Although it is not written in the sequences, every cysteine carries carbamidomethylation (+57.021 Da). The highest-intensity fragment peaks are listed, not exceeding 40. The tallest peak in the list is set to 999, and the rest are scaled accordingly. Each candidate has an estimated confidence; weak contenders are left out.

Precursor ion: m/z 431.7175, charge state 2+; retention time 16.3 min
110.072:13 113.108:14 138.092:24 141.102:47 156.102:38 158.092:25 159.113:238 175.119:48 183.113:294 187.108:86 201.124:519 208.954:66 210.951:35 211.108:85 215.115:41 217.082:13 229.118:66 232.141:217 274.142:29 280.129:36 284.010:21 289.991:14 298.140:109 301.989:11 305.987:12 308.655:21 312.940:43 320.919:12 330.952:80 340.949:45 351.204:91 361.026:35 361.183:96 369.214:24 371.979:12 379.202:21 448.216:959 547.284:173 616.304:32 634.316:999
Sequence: EVSVSEGR
Assignment confidence: 0.99
Alternatives: none
PTMs: none; Formula: C34H59N11O15; Error: +1.4 ppm; Intensity explained: 79%; Backbone bonds with an ion: 6 of 7; Source protein: GTP-binding protein GEM (GEM, P55040); Position in protein: 200-207; Taxon: Homo sapiens; Measured neutral mass: 861.420 Da
Assigned peaks:
mz,ion
158.092,y1-NH3
159.113,int. VS-CO
175.119,y1
187.108,int. VS
201.124,a2
211.108,b2-H2O
215.115,y2-NH3
217.082,int. SE
229.118,b2
232.141,y2
274.142,y5++
298.140,b3-H2O
308.655,y6-H2O++
361.183,y3
448.216,y4
547.284,y5
616.304,y6-H2O
634.316,y6

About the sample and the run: The sample derives from Homo sapiens. The peptides result from digestion with trypsin. Ions fragmented via HCD.